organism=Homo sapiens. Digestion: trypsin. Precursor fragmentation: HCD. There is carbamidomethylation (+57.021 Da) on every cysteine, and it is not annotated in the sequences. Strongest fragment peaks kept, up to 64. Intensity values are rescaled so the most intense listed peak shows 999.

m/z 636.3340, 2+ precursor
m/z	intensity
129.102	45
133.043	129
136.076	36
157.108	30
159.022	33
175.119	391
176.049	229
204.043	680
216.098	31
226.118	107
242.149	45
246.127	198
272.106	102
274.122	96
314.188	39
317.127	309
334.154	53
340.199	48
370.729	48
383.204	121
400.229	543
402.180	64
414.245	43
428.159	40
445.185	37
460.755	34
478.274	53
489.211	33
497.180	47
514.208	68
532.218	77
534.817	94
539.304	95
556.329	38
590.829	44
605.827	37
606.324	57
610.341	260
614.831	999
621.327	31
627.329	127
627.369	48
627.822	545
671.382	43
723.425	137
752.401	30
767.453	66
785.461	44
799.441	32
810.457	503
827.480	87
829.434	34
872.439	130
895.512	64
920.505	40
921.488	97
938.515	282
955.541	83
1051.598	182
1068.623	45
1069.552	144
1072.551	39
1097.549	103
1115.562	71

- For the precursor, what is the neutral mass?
  With 1.00728 as the proton mass, (m/z − 1.00728) × 2 = 1270.653 Da.

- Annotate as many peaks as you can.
  204.043 [b1]; 627.822 [precursor-NH3++]; 400.229 [y4]; 810.457 [y8-NH3]; 175.119 [y1]; 317.127 [b2]; 938.515 [y9-NH3]; 610.341 [y6-NH3]; 176.049 [a1]; 1051.598 [y10-NH3]; 1069.552 [a10]; 723.425 [y7-NH3]; 872.439 [b7]; 133.043 [imm C(cam)]; 627.329 [precursor-H2O++]; 383.204 [y4-NH3]; 226.118 [int PGA]; 1097.549 [b10]; 539.304 [y5-NH3]; 534.817 [y10++]; 827.480 [y8]; 955.541 [y9]; 532.218 [b4]; 514.208 [b4-H2O]; 478.274 [y9++]; 370.729 [y7++]; 627.369 [y6]; 242.149 [int LQ]; 1068.623 [y10]; 414.245 [y8++]; 428.159 [b3-NH3]; 314.188 [y6++]; 556.329 [y5]; 445.185 [b3]; 216.098 [int QS]; 157.108 [y1-H2O]

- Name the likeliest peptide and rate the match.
  [Carbamyl]-CLQSLARPGAR
Conf.: confident, 99%

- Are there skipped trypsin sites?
  None present.

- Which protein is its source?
  Septin-1 (SEPTIN1, Q8WYJ6), residues 298 to 308.

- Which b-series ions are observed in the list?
  b1, b2, b3, b4, b7 and b10.

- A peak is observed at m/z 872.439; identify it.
  The ion at m/z 872.439 is b7, corresponding to the first 7 residues (CLQSLAR), charge 1+.